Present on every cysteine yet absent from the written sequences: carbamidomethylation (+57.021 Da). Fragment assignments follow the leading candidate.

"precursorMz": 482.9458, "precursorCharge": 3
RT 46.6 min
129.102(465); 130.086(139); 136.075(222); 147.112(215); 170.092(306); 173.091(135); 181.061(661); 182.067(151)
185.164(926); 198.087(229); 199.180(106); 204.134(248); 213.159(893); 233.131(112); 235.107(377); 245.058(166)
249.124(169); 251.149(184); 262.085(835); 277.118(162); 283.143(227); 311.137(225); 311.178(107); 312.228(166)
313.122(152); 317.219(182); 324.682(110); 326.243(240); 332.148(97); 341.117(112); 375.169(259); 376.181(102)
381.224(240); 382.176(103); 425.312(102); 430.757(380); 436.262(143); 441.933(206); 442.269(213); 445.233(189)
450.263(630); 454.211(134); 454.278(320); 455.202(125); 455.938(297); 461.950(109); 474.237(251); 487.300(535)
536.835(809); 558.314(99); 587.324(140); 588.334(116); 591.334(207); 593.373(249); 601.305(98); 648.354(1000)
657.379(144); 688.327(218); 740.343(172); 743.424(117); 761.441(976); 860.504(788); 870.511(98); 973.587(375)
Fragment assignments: 129.102 -> y1-18; 130.086 -> y1-17; 147.112 -> y1; 185.164 -> internal IV-28; 198.087 -> b2-64; 204.134 -> y2; 213.159 -> internal IV; 245.058 -> b2-17; 251.149 -> internal HL; 262.085 -> b2; 312.228 -> internal VIV; 317.219 -> y3; 324.682 -> y6^2; 326.243 -> internal IVI; 332.148 -> internal GHH; 375.169 -> b3; 381.224 -> y7^2; 425.312 -> internal IVIV; 430.757 -> y8^2; 436.262 -> y4-18; 445.233 -> internal LGHH; 454.278 -> y4; 474.237 -> b4; 487.300 -> y9^2; 536.835 -> y10^2; 587.324 -> b5; 591.334 -> y5; 593.373 -> y11^2; 648.354 -> y6; 761.441 -> y7; 860.504 -> y8; 973.587 -> y9
Peptide: NM(+15.99)IVIVLGHHLGK
P(correct): 0.99
Other possibilities: none found
Modifications: oxidation on M2; Formula: C65H111N19O16S; Mass error: -1.5 ppm; Explained intensity: 66%; Backbone bonds with an ion: 11 of 12; Precursor neutral mass: 1445.816 Da; Residues whose order the peaks leave open: N1-M2

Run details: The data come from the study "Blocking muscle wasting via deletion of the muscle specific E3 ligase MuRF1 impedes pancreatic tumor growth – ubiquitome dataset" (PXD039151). The material is from Mus musculus. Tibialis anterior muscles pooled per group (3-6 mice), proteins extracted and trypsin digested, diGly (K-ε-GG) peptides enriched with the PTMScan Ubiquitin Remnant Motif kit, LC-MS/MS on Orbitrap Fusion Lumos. The sample: material: tibialis anterior muscle (pooled); extract: diGly (K-ε-GG) ubiquitin remnant peptide enrichment. The protein sample was treated with trypsin for digestion. Setup: Orbitrap Fusion Lumos, HCD.